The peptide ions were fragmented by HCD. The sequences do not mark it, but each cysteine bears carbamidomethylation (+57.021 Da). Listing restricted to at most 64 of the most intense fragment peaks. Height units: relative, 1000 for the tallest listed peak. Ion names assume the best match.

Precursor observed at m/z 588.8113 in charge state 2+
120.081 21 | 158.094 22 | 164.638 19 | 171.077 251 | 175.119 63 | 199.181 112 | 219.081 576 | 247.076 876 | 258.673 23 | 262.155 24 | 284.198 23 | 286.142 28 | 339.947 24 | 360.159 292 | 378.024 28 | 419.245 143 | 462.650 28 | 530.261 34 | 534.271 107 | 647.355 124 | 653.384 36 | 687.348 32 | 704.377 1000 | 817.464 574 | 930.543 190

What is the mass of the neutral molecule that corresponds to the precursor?
From (m/z − 1.00728) × 2 we get 1175.608 Da.

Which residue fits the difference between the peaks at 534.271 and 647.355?
Observed 113.084, residue mass 113.084, matched to leucine or isoleucine (L/I).

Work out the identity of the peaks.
{"158.094": "y1-NH3", "175.119": "y1", "219.081": "a2", "247.076": "b2", "284.198": "LLG internal", "286.142": "GLD internal", "360.159": "b3", "419.245": "y3", "530.261": "b5", "534.271": "y4", "647.355": "y5", "687.348": "y6-NH3", "704.377": "y6", "817.464": "y7", "930.543": "y8"}

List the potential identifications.
DMLLGLDMLR
How sure: firm, 99%